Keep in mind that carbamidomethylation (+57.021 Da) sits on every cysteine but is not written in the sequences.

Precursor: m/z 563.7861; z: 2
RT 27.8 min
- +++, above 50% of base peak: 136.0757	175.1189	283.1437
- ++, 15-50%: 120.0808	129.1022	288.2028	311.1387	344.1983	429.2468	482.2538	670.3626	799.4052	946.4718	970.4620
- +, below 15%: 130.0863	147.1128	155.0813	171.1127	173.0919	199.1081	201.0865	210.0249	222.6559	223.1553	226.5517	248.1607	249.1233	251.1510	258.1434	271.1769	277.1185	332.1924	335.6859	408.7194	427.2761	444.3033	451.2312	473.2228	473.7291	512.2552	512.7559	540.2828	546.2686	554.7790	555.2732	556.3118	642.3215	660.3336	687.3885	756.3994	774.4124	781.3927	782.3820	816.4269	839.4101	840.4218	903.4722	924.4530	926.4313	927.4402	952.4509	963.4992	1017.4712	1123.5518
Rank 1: YFENEIRR
Assignment confidence: 0.98
Runners-up: none in contention
Modifications: none; Precursor error: +0.8 ppm; Explained intensity: 61%; Backbone bonds with an ion: 5 of 7; Protein match: Flavoprotein (Ferpe_0664, H9UB99); Residues: 186-193; Neutral mass: 1125.558 Da; Termini: one end was not made by the enzyme
Fragment matches: 120.08 (Imm-F); 136.08 (Imm-Y); 175.12 (y1); 249.12 (internal-FE-CO); 277.12 (internal-FE); 283.14 (a2); 311.14 (b2); 335.69 (y5-NH3^2); 344.20 (y5^2); 408.72 (y6^2); 427.28 (y3-NH3); 444.30 (y3); 482.25 (y7^2); 554.78 (p-H2O^2); 555.27 (p-NH3^2); 670.36 (y5-NH3); 687.39 (y5); 799.41 (y6-NH3); 816.43 (y6); 924.45 (a7); 946.47 (y7-NH3); 952.45 (b7); 963.50 (y7)

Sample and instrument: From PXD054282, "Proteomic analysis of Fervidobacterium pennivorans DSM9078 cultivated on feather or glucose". Sampled organism(s): Fervidobacterium pennivorans DSM 9078. Conditions of this sample: strain: DSM 9078; genome: CP003260. Digestion: trypsin. Recorded on Orbitrap Exploris 480.